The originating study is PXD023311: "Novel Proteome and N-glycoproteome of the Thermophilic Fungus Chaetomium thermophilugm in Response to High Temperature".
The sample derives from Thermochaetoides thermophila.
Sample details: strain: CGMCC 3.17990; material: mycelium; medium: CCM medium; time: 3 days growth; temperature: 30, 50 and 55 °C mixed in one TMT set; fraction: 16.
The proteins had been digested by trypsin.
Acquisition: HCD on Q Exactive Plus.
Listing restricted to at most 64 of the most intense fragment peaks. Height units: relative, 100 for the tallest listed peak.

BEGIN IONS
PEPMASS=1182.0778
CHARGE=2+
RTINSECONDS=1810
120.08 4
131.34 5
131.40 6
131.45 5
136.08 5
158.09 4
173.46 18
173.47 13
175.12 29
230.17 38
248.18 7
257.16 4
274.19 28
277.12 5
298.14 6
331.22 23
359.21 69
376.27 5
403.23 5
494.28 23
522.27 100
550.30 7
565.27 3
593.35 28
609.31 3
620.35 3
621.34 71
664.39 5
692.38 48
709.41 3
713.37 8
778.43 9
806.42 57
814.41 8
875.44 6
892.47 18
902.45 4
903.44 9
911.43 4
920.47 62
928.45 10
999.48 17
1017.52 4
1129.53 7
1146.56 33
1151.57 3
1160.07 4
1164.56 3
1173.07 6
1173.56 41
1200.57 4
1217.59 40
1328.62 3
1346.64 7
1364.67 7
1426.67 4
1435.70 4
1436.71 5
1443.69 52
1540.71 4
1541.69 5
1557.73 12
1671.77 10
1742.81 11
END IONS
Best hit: (+229.16)-EYVANNPEAFANTYFEVR
Est. probability: 99%
Bonds covered: 17 of 17; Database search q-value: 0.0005; Protein match: Endo-1,3(4)-beta-glucanase-like protein (CTHT_0052110, G0SDK5); Protein's organism: Chaetomium thermophilum; Neutral mass: 2362.141 Da
Fragment annotation: 120.08: imm(F); 136.08: imm(Y); 158.09: y1-NH3; 175.12: y1; 230.17: tag ion; 257.16: y2-NH3; 274.19: y2; 277.12: FE internal; 298.14: PEA internal; 331.22: a1; 359.21: b1; 403.23: y3; 494.28: a2; 522.27: b2; 550.30: y4; 565.27: y9-NH3++; 593.35: a3; 609.31: y10++; 621.34: b3; 664.39: a4; 692.38: b4; 713.37: y5; 778.43: a5; 806.42: b5; 814.41: y6; 892.47: a6; 902.45: b6-H2O; 903.44: b6-NH3; 911.43: y7-NH3; 920.47: b6; 928.45: y7; 999.48: y8; 1017.52: b7; 1129.53: b8-NH3; 1146.56: b8; 1173.07: p-H2O++; 1173.56: p-NH3++; 1200.57: b9-NH3; 1217.59: b9; 1328.62: y11-H2O; 1346.64: y11; 1364.67: b10; 1426.67: y12-NH3; 1435.70: b11; 1436.71: b11 iso1; 1443.69: y12; 1540.71: y13-NH3; 1557.73: y13; 1671.77: y14; 1742.81: y15